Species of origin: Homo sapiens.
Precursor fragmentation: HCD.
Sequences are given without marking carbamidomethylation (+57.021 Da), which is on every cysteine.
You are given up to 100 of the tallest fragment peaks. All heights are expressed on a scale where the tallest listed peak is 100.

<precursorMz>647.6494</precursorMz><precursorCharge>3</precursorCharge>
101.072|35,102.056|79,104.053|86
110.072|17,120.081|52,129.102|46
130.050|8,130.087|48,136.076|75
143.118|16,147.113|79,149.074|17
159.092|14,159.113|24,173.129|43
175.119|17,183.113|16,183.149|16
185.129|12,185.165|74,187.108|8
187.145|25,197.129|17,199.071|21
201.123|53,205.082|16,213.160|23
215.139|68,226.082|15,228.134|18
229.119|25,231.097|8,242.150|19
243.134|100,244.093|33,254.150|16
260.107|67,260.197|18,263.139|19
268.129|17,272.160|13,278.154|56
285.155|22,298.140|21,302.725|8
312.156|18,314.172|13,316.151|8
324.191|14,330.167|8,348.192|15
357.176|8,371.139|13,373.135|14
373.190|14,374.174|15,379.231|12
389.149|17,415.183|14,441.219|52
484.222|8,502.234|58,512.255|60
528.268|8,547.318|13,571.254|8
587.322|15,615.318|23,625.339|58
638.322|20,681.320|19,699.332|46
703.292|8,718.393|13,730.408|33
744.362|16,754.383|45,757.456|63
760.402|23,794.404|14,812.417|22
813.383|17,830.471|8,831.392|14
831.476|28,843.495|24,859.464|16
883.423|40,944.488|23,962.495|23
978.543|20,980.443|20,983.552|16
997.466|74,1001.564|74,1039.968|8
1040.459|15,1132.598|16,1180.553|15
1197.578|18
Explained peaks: 147.113 y1; 278.154 y2; 441.219 y3; 512.255 y4; 625.339 y5; 754.383 y6; 883.423 y7; 997.466 y8; 1197.578 y10; 243.134 b2; 374.174 b3; 502.234 b4; 615.318 b5; 744.362 b6; 831.392 b7; 129.102 y1-H2O; 130.087 y1-NH3; 980.443 y8-NH3; 1180.553 y10-NH3; 484.222 b4-H2O; 813.383 b7-H2O; 215.139 a2; 587.322 a5; 312.156 IES-H2O internal; 314.172 ELA internal; 330.167 IES internal; 348.192 LAY internal; 357.176 LNE internal; 371.139 EMQ-H2O internal; 373.135 NEE internal; 373.190 MQI internal; 389.149 EMQ internal; 101.072 immonium Q; 102.056 immonium E; 104.053 immonium M; 136.076 immonium Y
Hits:
* LEMQIESLNEELAYMK (prob. 0.99)
Modifications: none | Molecular formula: C84H137N19O29S2 | Calculated mass: 1939.9271 Da | Error: -0.4 ppm | Matched intensity: 49% | Bonds covered: 14 of 15 | Neutral mass: 1939.926 Da | Order taken from the database: L1-E2